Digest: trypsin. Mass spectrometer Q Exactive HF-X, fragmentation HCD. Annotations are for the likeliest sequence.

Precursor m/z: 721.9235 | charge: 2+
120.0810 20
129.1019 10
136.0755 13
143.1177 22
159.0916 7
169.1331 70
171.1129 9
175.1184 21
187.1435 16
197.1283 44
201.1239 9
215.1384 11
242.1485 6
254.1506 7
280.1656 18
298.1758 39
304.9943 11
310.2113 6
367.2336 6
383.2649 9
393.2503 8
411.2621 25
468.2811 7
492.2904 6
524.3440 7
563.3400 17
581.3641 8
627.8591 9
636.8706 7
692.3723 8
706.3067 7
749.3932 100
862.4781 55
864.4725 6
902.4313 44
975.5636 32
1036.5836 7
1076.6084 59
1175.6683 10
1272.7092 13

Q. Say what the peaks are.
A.
immonium F	120.0810
a2	143.1177
internal PV-28	169.1331
b2	171.1129
y1	175.1184
internal TL-28	187.1435
internal PV	197.1283
internal VT	201.1239
internal TL	215.1384
internal PVT-18	280.1656
internal PVT	298.1758
internal IPV	310.2113
b4	367.2336
internal IPVT	411.2621
b5	468.2811
y4	492.2904
internal PVTLI	524.3440
b6	581.3641
y12-18^2	627.8591
y12^2	636.8706
y6	692.3723
y7	749.3932
y8	862.4781
y9	975.5636
y10	1076.6084
y11	1175.6683

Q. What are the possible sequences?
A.
#1 GIPVTLIGEAVFAR, probability 99%

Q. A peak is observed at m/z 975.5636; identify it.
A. The signal at m/z 975.5636 corresponds to y9, namely the last 9 residues (LIGEAVFAR), charge 1+.

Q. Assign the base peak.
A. m/z 749.3932 is identified as y7, representing the last 7 residues (GEAVFAR), charge 1+.

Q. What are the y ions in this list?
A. y1, y4, y6, y7, y8, y9, y10, y11 and y12.

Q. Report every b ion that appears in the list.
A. b2, b4, b5 and b6.